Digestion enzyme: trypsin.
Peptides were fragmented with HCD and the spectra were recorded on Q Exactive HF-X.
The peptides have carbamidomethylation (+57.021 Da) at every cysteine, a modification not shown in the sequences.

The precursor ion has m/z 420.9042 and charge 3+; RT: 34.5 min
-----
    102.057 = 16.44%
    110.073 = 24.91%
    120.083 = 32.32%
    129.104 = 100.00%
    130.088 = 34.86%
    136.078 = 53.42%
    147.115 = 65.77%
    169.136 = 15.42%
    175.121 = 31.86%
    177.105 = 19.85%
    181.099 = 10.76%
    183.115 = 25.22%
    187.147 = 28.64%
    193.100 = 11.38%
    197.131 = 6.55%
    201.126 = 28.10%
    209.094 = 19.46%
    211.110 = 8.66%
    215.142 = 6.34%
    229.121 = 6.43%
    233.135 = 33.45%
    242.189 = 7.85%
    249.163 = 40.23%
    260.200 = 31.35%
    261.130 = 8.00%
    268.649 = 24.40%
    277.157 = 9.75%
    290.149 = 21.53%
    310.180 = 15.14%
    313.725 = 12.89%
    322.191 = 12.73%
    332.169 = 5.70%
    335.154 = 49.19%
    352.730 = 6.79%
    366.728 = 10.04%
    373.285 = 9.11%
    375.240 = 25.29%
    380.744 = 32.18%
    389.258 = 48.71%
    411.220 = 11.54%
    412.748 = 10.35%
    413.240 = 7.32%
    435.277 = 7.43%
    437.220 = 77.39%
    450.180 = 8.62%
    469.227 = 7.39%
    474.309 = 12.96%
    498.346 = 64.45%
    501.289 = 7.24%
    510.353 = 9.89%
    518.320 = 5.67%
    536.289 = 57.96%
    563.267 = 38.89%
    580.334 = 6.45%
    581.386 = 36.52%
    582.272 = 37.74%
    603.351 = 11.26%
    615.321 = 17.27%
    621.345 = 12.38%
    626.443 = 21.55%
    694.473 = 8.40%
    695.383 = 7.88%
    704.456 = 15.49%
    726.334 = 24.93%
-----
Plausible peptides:
- KLADTEEVSIR | 85%
PTMs: none
Theoretical neutral mass: 1259.6721 Da
Error: +14.8 ppm
Measured neutral mass: 1259.691 Da
Identified fragments: 175.12 -> y1 | 375.24 -> y3 | 474.31 -> y4 | 603.35 -> y5 | 242.19 -> b2 | 411.22 -> b4-NH3 | 102.06 -> imm E
Probably co-isolated: M[Oxidation]LAHLLK [z=2] - 147.12 -> y1 | 260.20 -> y2 | 261.13 -> b2 | 332.17 -> b3 | 373.29 -> y3 | 469.23 -> b4 | 581.39 -> y5 | 694.47 -> y6